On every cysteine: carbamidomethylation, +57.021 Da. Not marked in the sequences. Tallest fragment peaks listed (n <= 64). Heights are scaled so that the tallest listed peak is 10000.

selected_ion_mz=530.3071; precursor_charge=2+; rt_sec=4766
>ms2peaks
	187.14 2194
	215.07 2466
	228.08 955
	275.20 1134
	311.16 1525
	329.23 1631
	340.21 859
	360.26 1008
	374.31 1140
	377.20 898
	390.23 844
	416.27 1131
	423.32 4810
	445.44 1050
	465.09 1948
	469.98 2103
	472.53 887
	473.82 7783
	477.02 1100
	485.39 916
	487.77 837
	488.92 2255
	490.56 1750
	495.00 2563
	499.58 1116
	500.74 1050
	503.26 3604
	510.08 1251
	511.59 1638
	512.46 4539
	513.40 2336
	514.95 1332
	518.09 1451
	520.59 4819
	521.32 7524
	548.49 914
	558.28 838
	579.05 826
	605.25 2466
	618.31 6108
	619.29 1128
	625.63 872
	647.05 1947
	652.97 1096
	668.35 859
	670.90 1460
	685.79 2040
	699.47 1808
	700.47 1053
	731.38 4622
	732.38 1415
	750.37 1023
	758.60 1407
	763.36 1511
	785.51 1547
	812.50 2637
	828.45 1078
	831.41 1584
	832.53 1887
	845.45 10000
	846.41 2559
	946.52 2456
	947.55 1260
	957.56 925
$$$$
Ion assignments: 275.20 y2 +KK | 374.31 y3 +V | 503.26 y4 +E | 618.31 y5 +D | 731.38 y6 +L | 845.45 y7 +N | 423.32 y7++ | 946.52 y8 +T | 473.82 y8++ | 215.07 b2 +LT | 329.23 b3 +N | 828.45 y7-NH3 | 311.16 b3-H2O | 668.35 b6-H2O | 187.14 a2 | 521.32 precursor-H2O++ | 619.29 y5 isotope | 732.38 y6 isotope | 846.41 y7 isotope | 947.55 y8 isotope
Hits:
- LTNLDEVKK, high
Monoisotopic mass: 1058.5972 Da; Explained intensity: 49%; Bond coverage: 7 of 8; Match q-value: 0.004; Protein's organism: Canis lupus; Measured neutral mass: 1058.600 Da; Cleavage: one end was not made by the enzyme

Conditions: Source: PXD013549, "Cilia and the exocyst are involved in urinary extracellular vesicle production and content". Species: Canis lupus familiaris. The sample: strain: MDCK; material: extracellular vesicles from conditioned medium; medium: MEM with 5% exosome-depleted FBS; extract: ultracentrifugation pellet, tryptic digest. Proteolytic enzyme: trypsin. Tandem mass spectra were obtained on LTQ Orbitrap Elite. MS2 resolution: low (0.5 m/z tolerance).